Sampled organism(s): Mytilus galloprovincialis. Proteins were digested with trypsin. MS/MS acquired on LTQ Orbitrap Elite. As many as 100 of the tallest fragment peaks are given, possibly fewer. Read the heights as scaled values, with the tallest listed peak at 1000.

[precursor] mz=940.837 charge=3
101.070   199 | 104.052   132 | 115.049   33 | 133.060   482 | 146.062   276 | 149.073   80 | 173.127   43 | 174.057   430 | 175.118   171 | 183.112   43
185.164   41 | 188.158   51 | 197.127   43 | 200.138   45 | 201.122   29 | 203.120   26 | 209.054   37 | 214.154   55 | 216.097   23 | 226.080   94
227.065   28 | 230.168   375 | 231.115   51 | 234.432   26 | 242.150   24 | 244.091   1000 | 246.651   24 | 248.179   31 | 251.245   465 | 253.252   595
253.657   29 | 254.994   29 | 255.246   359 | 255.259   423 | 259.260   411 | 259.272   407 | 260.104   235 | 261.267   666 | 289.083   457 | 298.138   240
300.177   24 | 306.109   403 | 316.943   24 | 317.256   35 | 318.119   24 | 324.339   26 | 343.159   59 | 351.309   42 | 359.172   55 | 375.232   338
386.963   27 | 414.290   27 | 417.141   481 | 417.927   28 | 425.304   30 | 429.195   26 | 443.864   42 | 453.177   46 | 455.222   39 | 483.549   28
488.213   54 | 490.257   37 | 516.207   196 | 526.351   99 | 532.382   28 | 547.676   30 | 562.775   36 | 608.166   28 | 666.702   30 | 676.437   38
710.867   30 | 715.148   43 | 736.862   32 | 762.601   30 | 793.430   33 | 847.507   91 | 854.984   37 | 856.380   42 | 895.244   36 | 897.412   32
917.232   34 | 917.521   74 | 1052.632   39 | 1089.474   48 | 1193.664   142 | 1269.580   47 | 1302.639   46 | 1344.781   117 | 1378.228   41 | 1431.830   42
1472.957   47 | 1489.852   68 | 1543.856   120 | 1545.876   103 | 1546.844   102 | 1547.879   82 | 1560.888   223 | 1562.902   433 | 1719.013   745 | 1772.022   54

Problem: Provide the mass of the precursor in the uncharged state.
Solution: That works out to 2819.489 Da: (m/z − 1.00728) × 3.

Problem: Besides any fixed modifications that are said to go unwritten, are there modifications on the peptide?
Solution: Yes. Modification entry: acetylation on the N-terminus, a TMT 6/10/11-plex tag on K12 and a TMT 6/10/11-plex tag on K16.

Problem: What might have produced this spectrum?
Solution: (+42.01)-MDQVMQLVDPAK(+229.16)QFAK(+229.16)DSIR
Match confidence: 99%

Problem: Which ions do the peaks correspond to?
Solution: 101.070 [immonium Q] | 104.052 [immonium M] | 146.062 [a1] | 174.057 [b1] | 175.118 [y1] | 230.168 [whole tag] | 289.083 [b2] | 343.159 [internal DQV] | 359.172 [internal QVM] | 375.232 [y3] | 417.141 [b3] | 488.213 [a4] | 490.257 [y4] | 516.207 [b4] | 526.351 [internal PAK(+229.16)] | 847.507 [y5] | 917.521 [y12²⁺] | 1193.664 [y8] | 1719.013 [y11]

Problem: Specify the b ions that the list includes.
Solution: b1, b2, b3 and b4.

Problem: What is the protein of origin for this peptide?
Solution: Protein transport protein SEC61 subunit gamma and related proteins (MGAL_10B067002, A0A8B6DXB6), residues 1 to 20.

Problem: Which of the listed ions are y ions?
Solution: y1, y3, y4, y5, y8, y11 and y12.

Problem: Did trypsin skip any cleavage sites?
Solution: The chain stayed uncut after K12 and K16, which makes 2.